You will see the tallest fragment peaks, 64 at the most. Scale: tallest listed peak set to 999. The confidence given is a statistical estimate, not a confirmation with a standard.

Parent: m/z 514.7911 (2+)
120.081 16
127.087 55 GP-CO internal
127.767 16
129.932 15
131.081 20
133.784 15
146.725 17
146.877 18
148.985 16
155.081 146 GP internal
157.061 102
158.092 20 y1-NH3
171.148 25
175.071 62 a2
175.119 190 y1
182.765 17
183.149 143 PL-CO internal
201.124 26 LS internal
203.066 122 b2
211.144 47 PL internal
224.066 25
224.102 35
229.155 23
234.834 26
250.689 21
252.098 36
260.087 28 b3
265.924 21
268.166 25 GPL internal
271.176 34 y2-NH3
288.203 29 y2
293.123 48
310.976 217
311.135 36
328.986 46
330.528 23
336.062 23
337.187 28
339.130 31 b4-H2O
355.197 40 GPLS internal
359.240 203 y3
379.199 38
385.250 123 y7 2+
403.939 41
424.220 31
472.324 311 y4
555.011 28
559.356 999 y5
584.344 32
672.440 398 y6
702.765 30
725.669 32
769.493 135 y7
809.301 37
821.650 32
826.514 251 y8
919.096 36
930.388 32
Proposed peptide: SDGPLSLALR
Assignment confidence: 99%
Not ruled out: none found
Mods: none
Elemental formula: C44H77N13O15
Error: +1.4 ppm
Cleavages seen: 8 of 9

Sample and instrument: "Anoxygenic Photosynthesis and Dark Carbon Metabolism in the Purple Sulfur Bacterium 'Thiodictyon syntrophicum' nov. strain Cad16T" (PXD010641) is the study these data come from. Organism: Candidatus Thiodictyon syntrophicum str. Cad16. Cell pellets lysed in sodium deoxycholate, sonicated, digested with iST kit; nanoLC C18 column, Q Exactive DDA, label-free quantification with MaxQuant. Experimental condition: strain: Cad16T; genome: GCA_002813775.1; material: cells from in situ dialysis bag culture; medium: autotrophic Pfennig's medium II; setting: Lake Cadagno chemocline, in situ. The protease here was trypsin. Note that the data were acquired on Q Exactive with HCD fragmentation.